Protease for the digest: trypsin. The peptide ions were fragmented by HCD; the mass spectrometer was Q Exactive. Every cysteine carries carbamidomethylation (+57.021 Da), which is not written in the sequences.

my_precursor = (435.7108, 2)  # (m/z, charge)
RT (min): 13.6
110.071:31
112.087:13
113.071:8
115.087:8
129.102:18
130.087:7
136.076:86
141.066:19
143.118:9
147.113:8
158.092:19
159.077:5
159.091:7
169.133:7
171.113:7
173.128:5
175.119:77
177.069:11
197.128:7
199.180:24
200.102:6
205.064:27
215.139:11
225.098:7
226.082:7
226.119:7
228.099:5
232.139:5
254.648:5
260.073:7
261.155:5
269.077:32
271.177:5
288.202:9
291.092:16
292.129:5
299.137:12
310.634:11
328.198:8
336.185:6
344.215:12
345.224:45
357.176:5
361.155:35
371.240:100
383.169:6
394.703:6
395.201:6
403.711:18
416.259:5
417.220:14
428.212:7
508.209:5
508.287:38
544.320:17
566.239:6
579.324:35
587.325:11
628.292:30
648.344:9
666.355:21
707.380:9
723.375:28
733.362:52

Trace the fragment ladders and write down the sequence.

The neutral mass is 869.407 Da for the 2+ precursor at m/z 435.7108.

From a start of water plus a proton (19.018), the y ions read from the C-terminal end:
y1 175.119: +156.101 = R
y2 288.202: +113.083 = L/I
y3 345.224: +57.022 = G
y4 508.287: +163.063 = Y
y5 579.324: +71.037 = A
y6 666.355: +87.031 = S
y7 723.375: +57.020 = G
The last y ion falls 147.04 short of MH+, which corresponds to M(+15.99)

The matched peptide reads M[Oxidation]GSAYGIR and has a calculated mass of 869.407 Da. The masses do not tell L from I, so that choice is not read from the ladders.

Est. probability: 0.99
Marked peaks: imm(Y) 136.076 | y1+ 175.119 | y3+ 345.224 | y4+ 508.287 | y5+ 579.324 | y7+ 723.375 | b2+ 205.064 | y6+ 666.355 | y1-NH3+ 158.092 | b2-CH4SO+ 141.066 | precursor-CH4SO++ 403.711 | imm(R-NH3) 112.087 | a2+ 177.069 | y6-H2O+ 648.344 | y2+ 288.202 | y3-NH3+ 328.198 | b3-CH4SO+ 228.099 | internal-AYG 292.129 | y2-NH3+ 271.177 | y4++ 254.648